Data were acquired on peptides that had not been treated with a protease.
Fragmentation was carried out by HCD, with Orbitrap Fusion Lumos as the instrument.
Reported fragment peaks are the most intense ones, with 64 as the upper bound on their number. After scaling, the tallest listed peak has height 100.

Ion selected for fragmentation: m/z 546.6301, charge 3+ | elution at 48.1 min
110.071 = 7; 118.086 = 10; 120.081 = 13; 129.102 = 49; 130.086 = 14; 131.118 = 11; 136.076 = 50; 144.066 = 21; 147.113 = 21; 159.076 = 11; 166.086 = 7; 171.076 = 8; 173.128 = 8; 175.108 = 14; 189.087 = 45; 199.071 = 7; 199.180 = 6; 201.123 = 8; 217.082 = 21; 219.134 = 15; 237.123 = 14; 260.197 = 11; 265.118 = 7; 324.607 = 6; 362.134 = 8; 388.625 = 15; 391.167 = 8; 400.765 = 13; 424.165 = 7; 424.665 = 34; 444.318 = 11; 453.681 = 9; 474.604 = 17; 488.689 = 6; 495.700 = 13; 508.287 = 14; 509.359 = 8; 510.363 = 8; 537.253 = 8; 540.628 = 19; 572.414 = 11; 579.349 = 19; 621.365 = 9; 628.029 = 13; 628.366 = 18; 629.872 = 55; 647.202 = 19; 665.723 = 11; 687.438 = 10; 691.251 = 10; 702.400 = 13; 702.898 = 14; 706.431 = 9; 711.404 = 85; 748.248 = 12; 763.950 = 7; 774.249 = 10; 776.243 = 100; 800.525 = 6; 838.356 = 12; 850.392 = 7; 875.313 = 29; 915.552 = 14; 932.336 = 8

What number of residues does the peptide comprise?
Its length is 14 residues.

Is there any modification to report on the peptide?
None to report.

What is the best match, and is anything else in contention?
DTYTNKDLDKALLK 99%

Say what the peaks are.
147.113 is y1 | 260.197 is y2 | 444.318 is y4 | 572.414 is y5 | 687.438 is y6 | 800.525 is y7 | 400.765 is y7^2+ | 915.552 is y8 | 579.349 is y10^2+ | 629.872 is y11^2+ | 711.404 is y12^2+ | 474.604 is y12^3+ | 508.287 is y13^3+ | 217.082 is b2 | 838.356 is b7 | 129.102 is y1-H2O | 130.086 is y1-NH3 | 621.365 is y11-NH3^2+ | 702.400 is y12-H2O^2+ | 199.071 is b2-H2O | 362.134 is b3-H2O | 189.087 is a2 | 540.628 is precursor-H2O^3+ | 237.123 is internal-TY-CO | 265.118 is internal-TY | 136.076 is immonium Y | 702.898 is y12-H2O^2+ iso1